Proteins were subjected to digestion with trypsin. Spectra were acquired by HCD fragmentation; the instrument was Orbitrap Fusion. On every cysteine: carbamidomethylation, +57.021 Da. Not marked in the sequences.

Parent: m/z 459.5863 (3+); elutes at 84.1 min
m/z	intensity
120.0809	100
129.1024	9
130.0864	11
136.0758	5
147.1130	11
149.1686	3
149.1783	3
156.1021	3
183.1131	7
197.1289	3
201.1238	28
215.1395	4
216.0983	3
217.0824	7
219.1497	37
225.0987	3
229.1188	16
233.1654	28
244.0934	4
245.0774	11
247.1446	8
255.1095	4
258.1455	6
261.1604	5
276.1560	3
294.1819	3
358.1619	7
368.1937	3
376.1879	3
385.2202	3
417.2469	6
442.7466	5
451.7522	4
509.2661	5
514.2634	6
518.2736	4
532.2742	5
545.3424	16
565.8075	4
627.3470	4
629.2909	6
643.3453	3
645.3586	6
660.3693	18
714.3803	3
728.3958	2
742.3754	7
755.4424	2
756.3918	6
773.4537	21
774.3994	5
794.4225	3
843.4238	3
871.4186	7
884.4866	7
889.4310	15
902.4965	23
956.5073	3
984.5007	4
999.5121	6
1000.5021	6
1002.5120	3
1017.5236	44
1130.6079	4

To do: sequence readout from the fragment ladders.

For precursor m/z 459.5863 and charge 3+: neutral mass 1375.737 Da.

For the y series, read from the C-terminus and start from water plus a proton (19.018):
y1 147.1130: +128.0952 = K
y2 276.1560: +129.0430 = E
y4 545.3424: +269.1864 = possibly L/I + R
y5 660.3693: +115.0269 = D
y6 773.4537: +113.0844 = L/I
y7 902.4965: +129.0428 = E
y8 1017.5236: +115.0271 = D
y9 1130.6079: +113.0843 = L/I
Final y -> MH+: 246.14 = possibly F + V

Sequence with mass gaps: (246.14 Da)LDELD(269.1864 Da)EK. Read L as L or I.

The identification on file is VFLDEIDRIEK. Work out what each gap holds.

246.14 = VF (calculated 246.137)
269.1864 = RI (calculated 269.185)
The whole peptide comes to 1375.735 Da, against 1375.737 measured.

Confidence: confident
Annotation:
imm. F: 120.0809
y1-H2O: 129.1024
y1-NH3: 130.0864
y1: 147.1130
internal LD-CO: 201.1238
internal DE-CO: 217.0824
a2: 219.1497
internal LD: 229.1188
internal FL-CO: 233.1654
internal DE: 245.0774
b2: 247.1446
y2-H2O: 258.1455
internal FL: 261.1604
y2: 276.1560
internal LDE: 358.1619
internal FLD: 376.1879
internal IDR: 385.2202
y7-H2O^2: 442.7466
y7^2: 451.7522
y8^2: 509.2661
internal EIDR: 514.2634
y4: 545.3424
y9^2: 565.8075
y5-NH3: 643.3453
y5: 660.3693
y6-H2O: 755.4424
y6: 773.4537
y7-H2O: 884.4866
y7: 902.4965
y8-H2O: 999.5121
y8-NH3: 1000.5021
y8: 1017.5236
y9: 1130.6079